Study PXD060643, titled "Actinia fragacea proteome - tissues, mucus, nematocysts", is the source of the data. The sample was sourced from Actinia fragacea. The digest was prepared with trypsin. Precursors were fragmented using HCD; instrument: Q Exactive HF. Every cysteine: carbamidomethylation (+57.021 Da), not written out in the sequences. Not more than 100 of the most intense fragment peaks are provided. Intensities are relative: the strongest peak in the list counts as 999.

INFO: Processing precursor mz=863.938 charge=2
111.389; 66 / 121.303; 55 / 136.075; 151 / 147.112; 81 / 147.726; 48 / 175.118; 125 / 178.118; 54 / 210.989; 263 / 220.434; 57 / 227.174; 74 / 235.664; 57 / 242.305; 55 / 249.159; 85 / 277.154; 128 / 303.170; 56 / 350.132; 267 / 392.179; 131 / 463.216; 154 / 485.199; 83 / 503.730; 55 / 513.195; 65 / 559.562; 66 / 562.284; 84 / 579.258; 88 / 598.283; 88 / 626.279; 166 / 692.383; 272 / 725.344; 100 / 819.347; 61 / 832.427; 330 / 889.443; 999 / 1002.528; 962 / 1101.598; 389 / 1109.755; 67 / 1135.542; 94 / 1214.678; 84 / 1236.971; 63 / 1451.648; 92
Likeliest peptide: AYDYLVIGGGSGGIASAR, 90%
Modifications: none; Molecular formula: C76H119N21O25; Share of listed intensity explained: 69%; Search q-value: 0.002; Protein match: Glutathione reductase (LOC116289952, A0A6P8HCF5); Position in protein: 15-32; Order not shown by the fragments: A1-D3, G9-A17
Identified fragments:
mz,ion
175.118,y1
832.427,y10
889.443,y11
1002.528,y12
1101.598,y13
1214.678,y14
350.132,b3
513.195,b4
626.279,b5
725.344,b6
1135.542,b12-H2O
485.199,a4
598.283,a5
249.159,internal YL-CO
277.154,internal YL
392.179,internal DYL
136.075,immonium Y